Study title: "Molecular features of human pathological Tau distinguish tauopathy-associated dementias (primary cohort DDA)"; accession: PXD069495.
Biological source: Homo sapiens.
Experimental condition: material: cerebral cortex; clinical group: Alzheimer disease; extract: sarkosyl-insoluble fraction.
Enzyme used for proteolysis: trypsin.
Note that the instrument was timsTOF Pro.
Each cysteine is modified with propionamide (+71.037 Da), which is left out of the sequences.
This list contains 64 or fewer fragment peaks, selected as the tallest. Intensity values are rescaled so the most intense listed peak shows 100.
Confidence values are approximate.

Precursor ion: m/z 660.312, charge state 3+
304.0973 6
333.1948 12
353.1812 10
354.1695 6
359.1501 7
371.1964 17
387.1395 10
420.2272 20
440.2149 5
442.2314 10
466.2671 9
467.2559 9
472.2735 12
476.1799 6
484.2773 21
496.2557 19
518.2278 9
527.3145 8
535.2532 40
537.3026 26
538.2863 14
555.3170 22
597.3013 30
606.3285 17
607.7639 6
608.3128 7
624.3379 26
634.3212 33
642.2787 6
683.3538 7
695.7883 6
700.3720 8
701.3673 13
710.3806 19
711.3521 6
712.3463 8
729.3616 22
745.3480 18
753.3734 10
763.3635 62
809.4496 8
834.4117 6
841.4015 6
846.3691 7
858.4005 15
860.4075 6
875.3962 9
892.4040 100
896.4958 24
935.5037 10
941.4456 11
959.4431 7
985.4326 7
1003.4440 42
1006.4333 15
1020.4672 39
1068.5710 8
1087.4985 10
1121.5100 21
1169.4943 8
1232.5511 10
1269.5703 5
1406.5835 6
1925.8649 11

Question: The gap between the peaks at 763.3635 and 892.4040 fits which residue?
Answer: Measured gap 129.0405 versus residue mass 129.0426: a match to glutamate (E).

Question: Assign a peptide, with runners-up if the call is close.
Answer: QLELACETQEEVDSWK 0.99

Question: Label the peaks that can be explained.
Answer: int(CE) (304.0973), y2 (333.1948), b3-H2O (353.1812), b3-NH3 (354.1695), b3 (371.1964), y3 (420.2272), b4-H2O (466.2671), b4-NH3 (467.2559), int(ACET) (476.1799), b4 (484.2773), y4-NH3 (518.2278), y4 (535.2532), b5-H2O (537.3026), b5-NH3 (538.2863), b5 (555.3170), y5 (634.3212), a6 (701.3673), b6-H2O (711.3521), b6-NH3 (712.3463), b6 (729.3616), y6-H2O (745.3480), y6 (763.3635), b7 (858.4005), y7 (892.4040), b8-H2O (941.4456), b8 (959.4431), y8-NH3 (1003.4440), y8 (1020.4672), b9 (1087.4985), y9 (1121.5100), y10-H2O (1232.5511), y11-H2O (1406.5835)

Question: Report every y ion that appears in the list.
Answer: y2, y3, y4, y5, y6, y7, y8 and y9.

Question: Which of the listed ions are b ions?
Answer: b3, b4, b5, b6, b7, b8 and b9.

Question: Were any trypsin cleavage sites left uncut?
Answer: None.

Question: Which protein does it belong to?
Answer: Dynamin-1 (DNM1, Q05193), residues 602 to 617.